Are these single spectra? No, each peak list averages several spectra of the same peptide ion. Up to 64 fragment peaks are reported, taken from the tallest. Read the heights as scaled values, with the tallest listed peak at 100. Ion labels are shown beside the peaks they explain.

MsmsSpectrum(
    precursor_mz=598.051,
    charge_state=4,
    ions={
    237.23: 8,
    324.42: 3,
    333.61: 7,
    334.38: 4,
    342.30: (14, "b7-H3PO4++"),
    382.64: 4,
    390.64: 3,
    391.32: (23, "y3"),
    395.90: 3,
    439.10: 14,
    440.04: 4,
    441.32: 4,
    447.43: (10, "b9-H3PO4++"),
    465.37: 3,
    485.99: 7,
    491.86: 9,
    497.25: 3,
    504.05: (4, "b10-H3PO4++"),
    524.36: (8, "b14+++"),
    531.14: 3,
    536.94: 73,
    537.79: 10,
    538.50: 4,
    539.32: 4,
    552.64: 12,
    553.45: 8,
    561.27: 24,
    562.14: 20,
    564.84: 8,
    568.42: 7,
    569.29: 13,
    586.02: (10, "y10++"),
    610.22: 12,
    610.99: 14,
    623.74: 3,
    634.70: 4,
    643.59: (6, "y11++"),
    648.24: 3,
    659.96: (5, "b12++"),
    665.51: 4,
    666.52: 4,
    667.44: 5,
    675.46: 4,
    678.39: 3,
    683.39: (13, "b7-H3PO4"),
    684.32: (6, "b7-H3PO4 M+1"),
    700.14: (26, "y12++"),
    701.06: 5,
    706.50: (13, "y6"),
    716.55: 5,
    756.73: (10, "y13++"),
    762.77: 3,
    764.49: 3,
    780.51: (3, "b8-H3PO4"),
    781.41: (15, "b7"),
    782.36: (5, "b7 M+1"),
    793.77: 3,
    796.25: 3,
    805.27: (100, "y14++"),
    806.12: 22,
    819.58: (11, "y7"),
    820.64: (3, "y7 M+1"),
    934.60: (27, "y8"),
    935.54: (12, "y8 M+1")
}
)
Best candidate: NKKGS(+79.97)GEPLIDVHDLISDMIK 99%
Modifications: phosphorylation on S5
Chemical formula: C100H170N27O36PS
Calculated monoisotopic mass: 2388.1760 Da
Explained intensity: 47%
Cleavages seen: 10 of 20
Stretches of unproven order: N1-E7, I16-D18, M19-K21

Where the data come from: Sample from Plasmodium falciparum. Ions fragmented via CID. Fragment masses are of low resolution, good to about 0.5 m/z.